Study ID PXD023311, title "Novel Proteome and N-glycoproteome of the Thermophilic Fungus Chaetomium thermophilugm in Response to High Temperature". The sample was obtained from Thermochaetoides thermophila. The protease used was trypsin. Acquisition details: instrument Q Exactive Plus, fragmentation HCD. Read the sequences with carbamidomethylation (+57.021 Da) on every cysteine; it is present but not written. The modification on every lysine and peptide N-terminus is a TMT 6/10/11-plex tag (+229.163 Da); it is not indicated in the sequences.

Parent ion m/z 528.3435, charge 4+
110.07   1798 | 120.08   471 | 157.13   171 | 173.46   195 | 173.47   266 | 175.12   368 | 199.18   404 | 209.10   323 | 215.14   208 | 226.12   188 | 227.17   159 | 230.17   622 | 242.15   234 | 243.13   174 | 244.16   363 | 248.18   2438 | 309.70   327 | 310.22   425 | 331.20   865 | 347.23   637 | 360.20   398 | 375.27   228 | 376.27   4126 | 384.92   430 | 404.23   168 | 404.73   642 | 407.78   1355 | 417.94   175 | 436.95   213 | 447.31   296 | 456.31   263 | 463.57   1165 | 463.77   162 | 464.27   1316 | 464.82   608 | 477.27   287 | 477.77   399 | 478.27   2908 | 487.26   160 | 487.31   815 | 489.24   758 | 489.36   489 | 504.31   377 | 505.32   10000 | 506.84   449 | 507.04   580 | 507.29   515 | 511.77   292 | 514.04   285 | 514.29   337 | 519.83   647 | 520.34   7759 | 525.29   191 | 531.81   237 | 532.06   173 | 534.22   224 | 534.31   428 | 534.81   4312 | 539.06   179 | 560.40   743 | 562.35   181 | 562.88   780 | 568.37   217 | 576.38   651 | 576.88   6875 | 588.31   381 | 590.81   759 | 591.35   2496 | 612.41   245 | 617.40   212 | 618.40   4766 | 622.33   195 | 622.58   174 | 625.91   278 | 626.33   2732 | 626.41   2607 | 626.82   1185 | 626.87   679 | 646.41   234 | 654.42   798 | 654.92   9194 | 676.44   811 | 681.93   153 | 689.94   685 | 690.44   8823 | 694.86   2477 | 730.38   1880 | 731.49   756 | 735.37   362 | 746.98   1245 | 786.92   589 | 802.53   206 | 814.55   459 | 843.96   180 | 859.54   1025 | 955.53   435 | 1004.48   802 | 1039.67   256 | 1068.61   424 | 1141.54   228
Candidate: KINPQIVGALIEK
Confidence in the match: firm
Competing matches: n/a
Elemental formula: C89[13C]12H175N20[15N]3O24
Monoisotopic mass: 2109.3494 Da
Intensity explained: 57%
Bond coverage: 10 of 12
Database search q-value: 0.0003
From protein: Putative TATA binding protein interacting protein (CTHT_0027780, G0S784)
Organism: Chaetomium thermophilum
Residues whose order the peaks leave open: K1-N3
Matched peaks: 505.32 [y2] | 654.92 [b8(2+)] | 690.44 [b9(2+)] | 520.34 [b5(2+)] | 576.88 [b6(2+)] | 618.40 [y3] | 376.27 [y1] | 626.41 [b7(2+)] | 407.78 [b3(2+)] | 746.98 [b10(2+)] | 859.54 [y6] | 487.31 [y2-H2O] | 731.49 [y4] | 230.17 [cleaved tag] | 814.55 [b3] | 199.18 [int(LI-CO)] | 244.16 [y2-H2O(2+)] | 309.70 [y3(2+)] | 456.31 [b4(2+)] | 1039.67 [b5] | 242.15 [int(QI)] | 646.41 [b8-NH3(2+)] | 568.37 [b6-NH3(2+)] | 617.40 [b7-H2O(2+)] | 215.14 [int(IE-CO)] | 802.53 [y5] | 226.12 [int(PQ)] | 243.13 [int(IE)] | 227.17 [int(LI)] | 681.93 [b9-NH3(2+)]